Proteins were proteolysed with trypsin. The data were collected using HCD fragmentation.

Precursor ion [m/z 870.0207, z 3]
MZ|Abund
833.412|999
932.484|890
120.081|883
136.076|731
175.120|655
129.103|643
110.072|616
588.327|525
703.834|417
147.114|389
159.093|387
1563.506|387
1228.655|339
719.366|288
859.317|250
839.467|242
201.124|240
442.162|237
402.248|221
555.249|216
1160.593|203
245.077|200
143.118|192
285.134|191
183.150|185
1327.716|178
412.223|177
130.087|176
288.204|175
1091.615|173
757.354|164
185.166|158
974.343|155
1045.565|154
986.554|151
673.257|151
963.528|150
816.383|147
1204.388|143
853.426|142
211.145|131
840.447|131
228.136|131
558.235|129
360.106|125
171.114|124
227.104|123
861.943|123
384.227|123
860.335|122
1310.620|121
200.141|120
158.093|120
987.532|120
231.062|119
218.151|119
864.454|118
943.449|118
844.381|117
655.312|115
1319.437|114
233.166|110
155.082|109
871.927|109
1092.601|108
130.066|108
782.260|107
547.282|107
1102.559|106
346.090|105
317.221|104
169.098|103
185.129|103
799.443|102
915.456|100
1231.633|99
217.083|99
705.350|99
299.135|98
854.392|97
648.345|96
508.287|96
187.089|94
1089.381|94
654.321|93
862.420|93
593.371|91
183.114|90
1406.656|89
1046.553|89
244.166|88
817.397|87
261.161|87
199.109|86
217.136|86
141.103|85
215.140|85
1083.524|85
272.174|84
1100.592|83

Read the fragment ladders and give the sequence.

The precursor ion (m/z 870.0207, charge 3+) has a neutral mass of 2607.040 Da.

The y series goes from the C-terminus, and its starting value is water plus a proton (19.018):
y1 175.120: +156.102 = R
y2 288.204: +113.084 = L/I
y3 402.248: +114.044 = N
y4 588.327: +186.079 = W
y5 719.366: +131.039 = M
y6 833.412: +114.046 = N
y7 932.484: +99.072 = V
y8 1045.565: +113.081 = L/I
y9 1160.593: +115.028 = D
MH+ - last y ion: 1447.45 = a gap (residues unknown)

b ladder, read from the N-terminal end, beginning with a proton (1.007):
b2 285.134: +284.127 = a gap consistent with F + H
b(n) 558.235: +273.101 = a gap consistent with S + W
b(n) 673.257: +115.022 = D
b(n) 859.317: +186.060 = a gap consistent with W, or A + D, or E + G
b(n) 974.343: +115.026 = D
b(n) 1089.381: +115.038 = D
b(n) 1319.437: +230.056 = perhaps D + D
b(n) 1563.506: +244.069 = a gap consistent with D + E, or M(+15.99) + P

Given the precursor mass, the b ion at 1319.437 and the y ion at 1160.593 break bonds that are 129.02 apart: E

Partial sequence: [gap 284.127][gap 273.101]D[gap 186.060]DD[gap 230.056]EDLVNMWNLR. L is written for L/I.

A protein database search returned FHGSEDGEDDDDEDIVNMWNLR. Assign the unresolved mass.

284.127: FH, 284.127 by calculation
273.101: GSE, 273.096 by calculation
186.060: GE, 186.064 by calculation
230.056: DD, 230.054 by calculation
Whole peptide: calculated 2607.046 Da, measured 2607.040.

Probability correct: 99%
Fragment annotation: 110.07 Imm-H; 120.08 Imm-F; 158.09 y1-NH3; 159.09 Imm-W; 175.12 y1; 200.14 NL-CO internal; 217.08 SE internal; 228.14 NL internal; 231.06 DD internal; 245.08 ED internal; 285.13 b2; 288.20 y2; 346.09 DDD internal; 360.11 EDD internal; 402.25 y3; 558.24 b5; 588.33 y4; 673.26 b6; 719.37 y5; 782.26 b14^2; 816.38 y6-NH3; 833.41 y6; 859.32 b8; 915.46 y7-NH3; 932.48 y7; 974.34 b9; 1045.57 y8; 1089.38 b10; 1160.59 y9; 1319.44 b12; 1563.51 b14